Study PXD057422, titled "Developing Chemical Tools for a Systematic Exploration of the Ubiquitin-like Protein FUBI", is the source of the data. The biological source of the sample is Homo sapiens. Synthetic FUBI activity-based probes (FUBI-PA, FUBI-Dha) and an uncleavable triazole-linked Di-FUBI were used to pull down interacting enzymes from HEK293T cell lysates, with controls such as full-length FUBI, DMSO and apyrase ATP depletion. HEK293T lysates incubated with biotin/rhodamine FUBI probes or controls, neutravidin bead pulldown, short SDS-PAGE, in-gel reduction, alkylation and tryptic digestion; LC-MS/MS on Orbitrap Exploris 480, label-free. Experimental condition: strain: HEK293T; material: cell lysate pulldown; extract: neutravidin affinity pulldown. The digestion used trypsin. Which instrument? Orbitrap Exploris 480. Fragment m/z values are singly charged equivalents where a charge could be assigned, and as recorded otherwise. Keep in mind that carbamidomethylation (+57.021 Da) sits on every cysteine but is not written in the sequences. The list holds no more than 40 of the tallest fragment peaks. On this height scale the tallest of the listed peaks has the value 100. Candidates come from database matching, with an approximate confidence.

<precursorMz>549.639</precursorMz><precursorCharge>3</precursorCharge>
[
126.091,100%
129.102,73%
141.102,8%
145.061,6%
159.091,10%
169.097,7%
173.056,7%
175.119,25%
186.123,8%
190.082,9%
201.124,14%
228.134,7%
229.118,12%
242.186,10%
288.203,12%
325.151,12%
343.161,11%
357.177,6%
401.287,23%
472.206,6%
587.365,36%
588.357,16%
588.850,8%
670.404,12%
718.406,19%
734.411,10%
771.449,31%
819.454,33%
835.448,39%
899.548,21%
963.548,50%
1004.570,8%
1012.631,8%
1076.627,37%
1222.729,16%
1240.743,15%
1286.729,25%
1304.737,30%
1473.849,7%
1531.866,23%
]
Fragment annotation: 175.119: y1; 288.203: y2; 401.287: y3; 587.365: y4; 734.411: y5; 835.448: y6; 963.548: y7; 1076.627: y8; 588.357: y9^2+; 1304.737: y10; 670.404: y5-CH4SO; 771.449: y6-CH4SO; 899.548: y7-CH4SO; 1012.631: y8-CH4SO; 1240.743: y10-CH4SO; 1286.729: y10-H2O; 159.091: imm. W
Best hit: NGK(+43.01)EVLKTM(+15.99)WLLR
How sure: 0.80
Alternative assignments: (+43.01)-NGKEVLKTM(+15.99)WLLR - 0.10
Source protein: Avidin (AVD, P02701)
Position in protein: 112-124
Taxon: Gallus gallus
Observed mass: 1645.895 Da